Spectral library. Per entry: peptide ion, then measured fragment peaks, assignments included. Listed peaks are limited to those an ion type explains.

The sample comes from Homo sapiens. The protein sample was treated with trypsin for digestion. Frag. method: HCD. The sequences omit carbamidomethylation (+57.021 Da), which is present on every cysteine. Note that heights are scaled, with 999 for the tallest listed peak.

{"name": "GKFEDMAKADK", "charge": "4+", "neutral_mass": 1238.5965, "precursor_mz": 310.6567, "msms": {"102.055": [89, "immonium E"], "104.053": [192, "immonium M"], "120.081": [646, "immonium F"], "129.102": [999, "y_1-H2O"], "130.086": [129, "y_1-NH3"], "147.113": [166, "y_1"], "169.097": [40, "b_2-NH3"], "186.124": [180, "b_2"], "200.140": [61, "internal-AK"], "219.080": [101, "internal-DM-CO"], "222.626": [40, "y_4-NH3++"], "231.140": [26, "y_4++"], "247.075": [29, "internal-DM"], "249.123": [97, "internal-FE-CO"], "262.140": [95, "y_2"], "266.658": [195, "y_5++"], "277.119": [35, "internal-FE"], "315.166": [44, "y_3-H2O"], "315.182": [64, "b_3-H2O"], "332.179": [106, "y_6++"], "333.177": [231, "y_3"], "333.193": [51, "b_3"], "386.204": [43, "internal-AKAD"], "389.692": [51, "y_7++"], "443.262": [25, "y_4-H2O"], "445.208": [80, "b_4-NH3"], "461.272": [97, "y_4"], "462.235": [22, "b_4"], "514.299": [24, "y_5-H2O"], "532.310": [165, "y_5"], "577.262": [29, "b_5"]}}
Est. probability: 0.99

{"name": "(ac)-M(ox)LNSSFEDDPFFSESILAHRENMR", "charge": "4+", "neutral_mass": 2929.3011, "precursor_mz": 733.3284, "msms": {"120.081": [453, "immonium F"], "175.119": [40, "y_1"], "190.053": [552, "b_1"], "201.122": [53, "internal-SI"], "228.133": [77, "internal-LN"], "303.135": [48, "b_2"], "611.970": [142, "y_15+++"], "613.823": [157, "y_10++"], "721.861": [486, "y_12++"], "795.392": [557, "y_13++"], "868.921": [221, "y_14++"], "917.456": [999, "y_15++"], "974.972": [89, "y_16++"], "1032.493": [283, "y_17++"], "1088.504": [52, "y_18-NH3++"], "1097.003": [351, "y_18++"], "1257.562": [69, "y_21++"]}}
Est. probability: 0.99